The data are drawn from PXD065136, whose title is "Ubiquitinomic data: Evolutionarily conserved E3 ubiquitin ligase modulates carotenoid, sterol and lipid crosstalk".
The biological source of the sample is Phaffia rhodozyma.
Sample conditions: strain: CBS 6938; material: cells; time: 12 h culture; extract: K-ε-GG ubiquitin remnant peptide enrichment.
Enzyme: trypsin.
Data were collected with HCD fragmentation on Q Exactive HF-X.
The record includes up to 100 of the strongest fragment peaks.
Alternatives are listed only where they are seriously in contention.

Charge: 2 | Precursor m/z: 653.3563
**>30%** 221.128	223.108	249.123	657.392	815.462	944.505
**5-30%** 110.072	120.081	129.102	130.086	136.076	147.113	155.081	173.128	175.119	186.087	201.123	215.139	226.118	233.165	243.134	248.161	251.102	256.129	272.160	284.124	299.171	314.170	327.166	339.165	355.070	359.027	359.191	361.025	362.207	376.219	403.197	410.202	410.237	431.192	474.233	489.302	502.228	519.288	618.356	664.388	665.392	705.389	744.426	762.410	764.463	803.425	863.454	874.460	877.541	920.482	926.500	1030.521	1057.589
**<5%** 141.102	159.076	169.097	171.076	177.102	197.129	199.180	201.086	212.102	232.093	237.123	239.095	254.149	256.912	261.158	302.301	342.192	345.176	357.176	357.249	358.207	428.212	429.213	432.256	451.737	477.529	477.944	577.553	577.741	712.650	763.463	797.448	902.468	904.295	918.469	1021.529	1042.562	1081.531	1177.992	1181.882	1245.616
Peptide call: TFLEASPALQTK (99%)
Molecular formula: C59H96N14O19
Calculated monoisotopic mass: 1304.6976 Da
Precursor error: +0.3 ppm
Intensity explained: 49%
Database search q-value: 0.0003
Source protein: assimilatory sulfite reductase (NADPH) (A0A0F7SGE2)
Peak labels: 120.081 Imm-F | 129.102 y1-H2O | 130.086 y1-NH3 | 141.102 internal-PA-CO | 147.113 y1 | 159.076 internal-AS | 169.097 internal-PA | 201.086 internal-EA | 215.139 internal-LE-CO | 221.128 a2 | 233.165 internal-FL-CO | 243.134 internal-LE | 248.161 y2 | 249.123 b2 | 256.129 internal-ASP | 261.158 internal-FL | 314.170 internal-LEA | 327.166 internal-ASPA | 358.207 y3-H2O | 359.191 y3-NH3 | 362.207 b3 | 376.219 y3 | 410.237 internal-PALQ | 489.302 y4 | 657.392 y6 | 744.426 y7 | 797.448 y8-H2O | 815.462 y8 | 926.500 y9-H2O | 944.505 y9 | 1057.589 y10